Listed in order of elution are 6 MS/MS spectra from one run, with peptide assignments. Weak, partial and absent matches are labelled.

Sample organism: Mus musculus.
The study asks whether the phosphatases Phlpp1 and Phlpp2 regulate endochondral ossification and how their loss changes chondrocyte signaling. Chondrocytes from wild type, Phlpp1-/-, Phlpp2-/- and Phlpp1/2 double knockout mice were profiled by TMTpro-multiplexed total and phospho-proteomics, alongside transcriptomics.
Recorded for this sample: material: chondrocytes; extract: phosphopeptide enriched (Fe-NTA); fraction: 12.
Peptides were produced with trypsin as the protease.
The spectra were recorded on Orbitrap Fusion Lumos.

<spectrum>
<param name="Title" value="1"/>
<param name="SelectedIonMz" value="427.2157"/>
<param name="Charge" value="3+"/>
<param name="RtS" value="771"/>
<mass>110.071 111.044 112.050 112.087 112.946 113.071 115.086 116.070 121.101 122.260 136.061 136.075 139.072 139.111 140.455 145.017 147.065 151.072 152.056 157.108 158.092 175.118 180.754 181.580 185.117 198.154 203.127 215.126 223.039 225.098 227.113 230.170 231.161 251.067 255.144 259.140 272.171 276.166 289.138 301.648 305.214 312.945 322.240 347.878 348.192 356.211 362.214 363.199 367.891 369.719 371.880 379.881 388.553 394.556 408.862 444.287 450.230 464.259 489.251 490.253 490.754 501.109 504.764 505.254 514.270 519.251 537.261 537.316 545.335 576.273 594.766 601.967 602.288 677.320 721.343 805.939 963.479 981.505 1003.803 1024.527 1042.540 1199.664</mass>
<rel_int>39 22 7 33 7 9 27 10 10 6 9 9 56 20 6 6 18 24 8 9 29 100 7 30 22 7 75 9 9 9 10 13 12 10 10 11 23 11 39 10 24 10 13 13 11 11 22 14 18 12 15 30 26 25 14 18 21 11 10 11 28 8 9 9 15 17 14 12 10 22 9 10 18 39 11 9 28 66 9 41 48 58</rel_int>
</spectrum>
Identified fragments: 112.087 [imm. R-NH3] | 157.108 [y1-H2O] | 158.092 [y1-NH3] | 175.118 [y1] | 231.161 [b1²⁺] | 259.140 [y2-NH3] | 276.166 [y2] | 305.214 [intact tag] | 363.199 [y3] | 394.556 [precursor-H3PO4³⁺] | 450.230 [y4] | 519.251 [y5-H2O] | 537.261 [y5] | 545.335 [b2-NH3] | 721.343 [y7-H3PO4]
First choice: (+304.21)-RTT(+79.97)SSSTR (0.55) or (+304.21)-RTTS(+79.97)SSTR (0.35) or (+304.21)-RT(+79.97)TSSSTR (0.05)
Positional isomers that this scan does not fully resolve.
Organism: Homo sapiens

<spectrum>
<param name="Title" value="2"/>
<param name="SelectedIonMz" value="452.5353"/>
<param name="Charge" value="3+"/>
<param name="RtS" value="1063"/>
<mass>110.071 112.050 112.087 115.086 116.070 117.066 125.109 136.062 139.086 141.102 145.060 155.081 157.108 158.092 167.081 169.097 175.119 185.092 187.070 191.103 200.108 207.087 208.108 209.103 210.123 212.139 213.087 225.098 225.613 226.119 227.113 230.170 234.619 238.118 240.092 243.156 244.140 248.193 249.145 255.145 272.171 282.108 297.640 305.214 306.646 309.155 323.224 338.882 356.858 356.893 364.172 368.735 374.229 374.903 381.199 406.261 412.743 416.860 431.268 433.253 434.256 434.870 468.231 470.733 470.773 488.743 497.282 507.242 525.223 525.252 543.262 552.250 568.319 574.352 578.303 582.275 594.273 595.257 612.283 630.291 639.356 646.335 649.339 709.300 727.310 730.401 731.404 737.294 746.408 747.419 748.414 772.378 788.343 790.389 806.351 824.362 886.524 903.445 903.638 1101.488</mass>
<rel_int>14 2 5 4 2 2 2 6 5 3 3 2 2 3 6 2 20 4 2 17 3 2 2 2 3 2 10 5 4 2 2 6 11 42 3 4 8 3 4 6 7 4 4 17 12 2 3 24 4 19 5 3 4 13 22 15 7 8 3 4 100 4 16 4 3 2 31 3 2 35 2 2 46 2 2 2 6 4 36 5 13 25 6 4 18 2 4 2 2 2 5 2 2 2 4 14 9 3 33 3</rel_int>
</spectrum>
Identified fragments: 110.071 [imm. H] | 112.087 [imm. R-NH3] | 117.066 [internal SG-CO] | 145.060 [internal SG] | 157.108 [y1-H2O] | 158.092 [y1-NH3] | 175.119 [y1] | 185.092 [internal PD-CO] | 191.103 [y3-H3PO4²⁺] | 207.087 [internal SH-H2O] | 213.087 [internal PD] | 225.098 [internal SH] | 234.619 [y4-H3PO4²⁺] | 240.092 [y3²⁺] | 244.140 [y2-H3PO4] | 305.214 [intact tag] | 306.646 [y6-H3PO4²⁺] | 381.199 [y3-H3PO4] | 406.261 [a1] | 434.256 [b1] | 468.231 [y4-H3PO4] | 525.252 [y5-H3PO4] | 612.283 [y6-H3PO4] | 646.335 [b3] | 727.310 [y7-H3PO4] | 772.378 [b5-H2O] | 790.389 [b5] | 824.362 [y8-H3PO4]
First choice: (+304.21)-EPDSGSHS(+79.97)R (0.99)
Intensity explained: 48%
Organism: Mus musculus

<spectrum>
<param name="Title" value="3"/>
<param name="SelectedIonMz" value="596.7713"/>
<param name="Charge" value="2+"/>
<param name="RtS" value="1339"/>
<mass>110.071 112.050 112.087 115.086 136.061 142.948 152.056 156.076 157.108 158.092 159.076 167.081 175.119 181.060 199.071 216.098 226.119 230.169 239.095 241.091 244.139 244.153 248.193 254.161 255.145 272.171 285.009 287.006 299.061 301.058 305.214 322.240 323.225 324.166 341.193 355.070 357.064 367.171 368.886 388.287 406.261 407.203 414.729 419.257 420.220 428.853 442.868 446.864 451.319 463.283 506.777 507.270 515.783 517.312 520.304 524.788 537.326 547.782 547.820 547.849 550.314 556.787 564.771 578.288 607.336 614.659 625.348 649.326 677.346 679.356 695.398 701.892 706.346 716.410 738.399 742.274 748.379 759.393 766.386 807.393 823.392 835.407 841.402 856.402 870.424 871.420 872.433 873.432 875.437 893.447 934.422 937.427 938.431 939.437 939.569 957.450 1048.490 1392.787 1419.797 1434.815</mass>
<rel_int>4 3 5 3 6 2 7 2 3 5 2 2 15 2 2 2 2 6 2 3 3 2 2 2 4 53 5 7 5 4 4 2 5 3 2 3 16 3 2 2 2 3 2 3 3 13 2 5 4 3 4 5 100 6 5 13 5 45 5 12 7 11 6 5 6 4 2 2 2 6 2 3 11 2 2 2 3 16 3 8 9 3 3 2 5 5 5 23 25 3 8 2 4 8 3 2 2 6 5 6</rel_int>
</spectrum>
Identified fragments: 112.087 [imm. R-NH3] | 157.108 [y1-H2O] | 158.092 [y1-NH3] | 175.119 [y1] | 254.161 [y2-H2O] | 255.145 [y2-NH3] | 272.171 [y2] | 305.214 [intact tag] | 341.193 [y3-H3PO4] | 419.257 [b1] | 520.304 [b2] | 547.782 [precursor-H3PO4²⁺] | 564.771 [precursor-CH4SO²⁺] | 607.336 [b3] | 823.392 [b5-H3PO4]
First choice: (+304.21)-NTSM(+15.99)S(+79.97)PR (0.99)
Intensity explained: 25%
Organism: Mus musculus

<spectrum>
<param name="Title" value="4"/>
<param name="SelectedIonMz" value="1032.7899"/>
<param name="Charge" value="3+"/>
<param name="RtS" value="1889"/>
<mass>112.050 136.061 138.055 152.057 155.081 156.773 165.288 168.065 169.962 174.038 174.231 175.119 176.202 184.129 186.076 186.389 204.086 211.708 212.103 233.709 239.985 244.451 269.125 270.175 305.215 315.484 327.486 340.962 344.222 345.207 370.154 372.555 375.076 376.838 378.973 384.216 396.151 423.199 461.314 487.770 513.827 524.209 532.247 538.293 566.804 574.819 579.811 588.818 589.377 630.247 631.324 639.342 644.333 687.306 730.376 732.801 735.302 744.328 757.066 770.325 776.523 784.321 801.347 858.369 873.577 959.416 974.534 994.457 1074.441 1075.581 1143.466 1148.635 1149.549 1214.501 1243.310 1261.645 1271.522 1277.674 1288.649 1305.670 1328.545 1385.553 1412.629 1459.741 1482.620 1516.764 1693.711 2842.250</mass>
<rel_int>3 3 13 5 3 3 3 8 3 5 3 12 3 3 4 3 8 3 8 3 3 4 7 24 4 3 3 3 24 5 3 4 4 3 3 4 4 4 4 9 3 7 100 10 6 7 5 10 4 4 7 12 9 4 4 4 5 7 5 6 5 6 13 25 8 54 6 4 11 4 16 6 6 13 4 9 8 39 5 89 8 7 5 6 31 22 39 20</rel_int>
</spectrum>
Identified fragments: 155.081 [internal PG] | 175.119 [y1] | 212.103 [internal PGG] | 269.125 [internal GGPG] | 305.215 [intact tag] | 423.199 [internal PGGPGG] | 461.314 [b1] | 487.770 [b5²⁺] | 532.247 [y6] | 538.293 [b6²⁺] | 579.811 [b7-H2O²⁺] | 588.818 [b7²⁺] | 589.377 [b2] | 630.247 [y7-NH3] | 644.333 [b8-H2O²⁺] | 730.376 [b10²⁺] | 744.328 [y8] | 770.325 [y19-H3PO4²⁺] | 784.321 [y9-NH3] | 801.347 [y9] | 858.369 [y10] | 959.416 [y11] | 974.534 [b5] | 1074.441 [y12] | 1075.581 [b6] | 1143.466 [y13-H3PO4] | 1214.501 [y14-H3PO4] | 1271.522 [y15-H3PO4] | 1277.674 [a8] | 1288.649 [b8-NH3] | 1305.670 [b8] | 1328.545 [y16-H3PO4] | 1385.553 [y17-H3PO4] | 1412.629 [b28-H3PO4²⁺] | 1459.741 [b10] | 1482.620 [y18-H3PO4] | 1516.764 [b11] | 1693.711 [y21-H3PO4]
First choice: (+304.21)-RQQQETTEPGGPGGGAS(+79.97)DTGGPDGGGGER (0.99)
Intensity explained: 68%
Organism: Mus musculus

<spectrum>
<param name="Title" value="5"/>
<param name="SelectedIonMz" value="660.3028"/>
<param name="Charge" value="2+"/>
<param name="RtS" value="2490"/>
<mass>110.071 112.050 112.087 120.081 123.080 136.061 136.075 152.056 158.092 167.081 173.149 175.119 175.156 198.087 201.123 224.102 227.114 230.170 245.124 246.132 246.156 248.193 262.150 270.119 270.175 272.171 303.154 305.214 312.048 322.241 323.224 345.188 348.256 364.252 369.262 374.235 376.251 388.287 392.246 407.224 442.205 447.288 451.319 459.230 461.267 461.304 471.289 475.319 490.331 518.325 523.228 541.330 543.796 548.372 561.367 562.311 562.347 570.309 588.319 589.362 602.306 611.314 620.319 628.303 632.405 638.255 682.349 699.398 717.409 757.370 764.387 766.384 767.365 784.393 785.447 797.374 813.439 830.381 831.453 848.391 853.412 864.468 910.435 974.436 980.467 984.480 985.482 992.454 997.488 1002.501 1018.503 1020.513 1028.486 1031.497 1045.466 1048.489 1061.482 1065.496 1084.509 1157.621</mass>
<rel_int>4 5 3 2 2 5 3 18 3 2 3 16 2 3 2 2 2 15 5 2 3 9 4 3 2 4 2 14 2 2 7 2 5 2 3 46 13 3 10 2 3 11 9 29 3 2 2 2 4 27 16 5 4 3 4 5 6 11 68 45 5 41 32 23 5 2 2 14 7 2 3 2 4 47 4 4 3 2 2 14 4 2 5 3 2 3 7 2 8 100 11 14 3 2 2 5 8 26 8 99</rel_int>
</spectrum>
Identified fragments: 112.087 [imm. R-NH3] | 158.092 [y1-NH3] | 175.119 [y1] | 245.124 [y2-NH3] | 262.150 [y2] | 305.214 [intact tag] | 345.188 [y3-CH4SO] | 459.230 [y4-CH4SO] | 471.289 [b2-H3PO4] | 523.228 [y4] | 611.314 [precursor-H3PO4²⁺] | 628.303 [precursor-CH4SO²⁺] | 638.255 [y5] | 682.349 [b3] | 699.398 [b4-H3PO4] | 784.393 [y7-CH4SO] | 797.374 [b4] | 813.439 [b5-H3PO4] | 830.381 [y7-H2O] | 848.391 [y7]
First choice: (+304.21)-S(+79.97)PLDNM(+15.99)SR (0.90)
Intensity explained: 24%
Organism: Mus musculus

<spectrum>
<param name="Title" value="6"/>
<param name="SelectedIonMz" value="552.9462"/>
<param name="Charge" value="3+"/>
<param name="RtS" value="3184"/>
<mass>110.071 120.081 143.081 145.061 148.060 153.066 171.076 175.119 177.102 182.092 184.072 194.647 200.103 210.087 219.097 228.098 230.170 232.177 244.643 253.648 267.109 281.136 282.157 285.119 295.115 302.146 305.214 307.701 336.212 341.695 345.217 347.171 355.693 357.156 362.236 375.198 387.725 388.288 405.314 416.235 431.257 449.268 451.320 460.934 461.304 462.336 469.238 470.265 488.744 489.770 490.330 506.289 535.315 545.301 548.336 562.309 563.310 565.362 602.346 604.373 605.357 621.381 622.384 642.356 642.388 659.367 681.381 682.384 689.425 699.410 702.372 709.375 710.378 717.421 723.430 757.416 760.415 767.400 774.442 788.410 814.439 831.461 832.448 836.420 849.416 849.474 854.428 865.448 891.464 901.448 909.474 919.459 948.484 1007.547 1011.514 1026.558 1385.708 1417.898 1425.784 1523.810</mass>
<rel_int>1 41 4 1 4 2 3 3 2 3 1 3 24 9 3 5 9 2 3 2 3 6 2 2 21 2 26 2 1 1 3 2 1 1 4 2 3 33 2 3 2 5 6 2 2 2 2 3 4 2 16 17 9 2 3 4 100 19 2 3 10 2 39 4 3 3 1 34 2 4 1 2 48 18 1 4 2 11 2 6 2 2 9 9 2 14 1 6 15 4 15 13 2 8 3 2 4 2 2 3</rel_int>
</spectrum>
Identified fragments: 120.081 [imm. F] | 145.061 [internal SG] | 305.214 [intact tag] | 362.236 [b1] | 431.257 [b2-H2O] | 449.268 [b2] | 462.336 [internal GK(+304.21)-CO] | 490.330 [internal GK(+304.21)] | 506.289 [b3] | 535.315 [a4] | 545.301 [b4-H2O] | 548.336 [y2-NH3] | 563.310 [b4] | 565.362 [y2] | 604.373 [y3-H2O] | 605.357 [y3-NH3] | 622.384 [y3] | 682.384 [a5] | 710.378 [b5] | 723.430 [y4] | 767.400 [b6] | 836.420 [b7-H3PO4] | 849.474 [y6-H3PO4]
First choice: (+304.21)-GSGGFGS(+79.97)TGK(+304.21)N (0.95)
Intensity explained: 54%
Organism: Mus musculus